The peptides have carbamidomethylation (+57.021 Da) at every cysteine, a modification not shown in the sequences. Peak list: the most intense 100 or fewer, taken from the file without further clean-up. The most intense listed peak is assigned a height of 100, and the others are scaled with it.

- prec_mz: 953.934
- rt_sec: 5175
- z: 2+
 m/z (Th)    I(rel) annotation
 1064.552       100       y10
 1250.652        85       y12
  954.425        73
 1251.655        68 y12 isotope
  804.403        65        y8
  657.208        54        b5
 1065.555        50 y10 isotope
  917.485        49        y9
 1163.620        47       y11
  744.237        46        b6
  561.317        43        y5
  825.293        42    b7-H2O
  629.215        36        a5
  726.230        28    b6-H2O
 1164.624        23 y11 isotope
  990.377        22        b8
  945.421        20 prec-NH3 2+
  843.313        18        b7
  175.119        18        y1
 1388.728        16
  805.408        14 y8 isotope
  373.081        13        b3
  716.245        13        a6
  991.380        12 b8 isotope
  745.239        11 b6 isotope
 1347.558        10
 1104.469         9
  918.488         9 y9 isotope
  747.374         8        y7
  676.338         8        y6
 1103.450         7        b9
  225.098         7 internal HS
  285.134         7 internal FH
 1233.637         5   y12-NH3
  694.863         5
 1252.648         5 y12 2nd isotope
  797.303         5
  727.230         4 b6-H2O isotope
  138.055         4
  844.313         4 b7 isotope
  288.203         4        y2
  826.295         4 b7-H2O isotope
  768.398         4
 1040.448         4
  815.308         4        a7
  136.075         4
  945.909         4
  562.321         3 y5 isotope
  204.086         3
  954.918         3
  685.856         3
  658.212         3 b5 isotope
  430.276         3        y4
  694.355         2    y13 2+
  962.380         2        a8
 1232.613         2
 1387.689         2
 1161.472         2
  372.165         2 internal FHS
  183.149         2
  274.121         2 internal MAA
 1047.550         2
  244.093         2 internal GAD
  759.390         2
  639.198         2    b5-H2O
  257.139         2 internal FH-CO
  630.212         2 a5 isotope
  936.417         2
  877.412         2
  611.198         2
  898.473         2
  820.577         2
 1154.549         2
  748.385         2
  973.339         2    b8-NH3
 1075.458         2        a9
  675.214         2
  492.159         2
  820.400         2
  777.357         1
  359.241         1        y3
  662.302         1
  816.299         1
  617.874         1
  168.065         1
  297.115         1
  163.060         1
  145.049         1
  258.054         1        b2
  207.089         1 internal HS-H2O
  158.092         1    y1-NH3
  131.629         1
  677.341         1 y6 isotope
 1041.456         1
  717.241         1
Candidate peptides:
  CN[Ammonia-loss]DFHSVFLGADMAALR | likely

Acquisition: The sample was prepared from Sordaria macrospora. The proteins underwent trypsin digestion.